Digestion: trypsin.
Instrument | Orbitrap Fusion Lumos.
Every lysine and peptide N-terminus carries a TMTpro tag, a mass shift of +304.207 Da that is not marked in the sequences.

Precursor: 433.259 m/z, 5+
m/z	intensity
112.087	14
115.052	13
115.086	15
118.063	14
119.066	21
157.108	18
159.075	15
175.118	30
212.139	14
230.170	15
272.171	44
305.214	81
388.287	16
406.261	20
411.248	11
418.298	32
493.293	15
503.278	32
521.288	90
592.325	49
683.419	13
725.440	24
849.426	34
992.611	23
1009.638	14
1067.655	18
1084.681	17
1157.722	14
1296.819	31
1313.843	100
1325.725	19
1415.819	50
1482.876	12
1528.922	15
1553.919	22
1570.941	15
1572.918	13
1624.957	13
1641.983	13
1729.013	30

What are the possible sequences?
ESAAADKRPTVRPR (high, 99%)

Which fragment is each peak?
mz,ion
112.09,imm(R-NH3)
157.11,y1-H2O
159.08,int(SA)
175.12,y1
272.17,y2
305.21,intact tag
406.26,a1
411.25,y3-NH3
493.29,a2
503.28,b2-H2O
521.29,b2
592.33,b3
725.44,y6
849.43,b6
1296.82,y8-NH3
1313.84,y8
1482.88,y10-NH3
1553.92,y11-NH3
1570.94,y11
1624.96,y12-NH3
1641.98,y12
1729.01,y13

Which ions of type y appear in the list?
y1, y2, y6, y8, y11, y12 and y13.

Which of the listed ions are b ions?
b2, b3 and b6.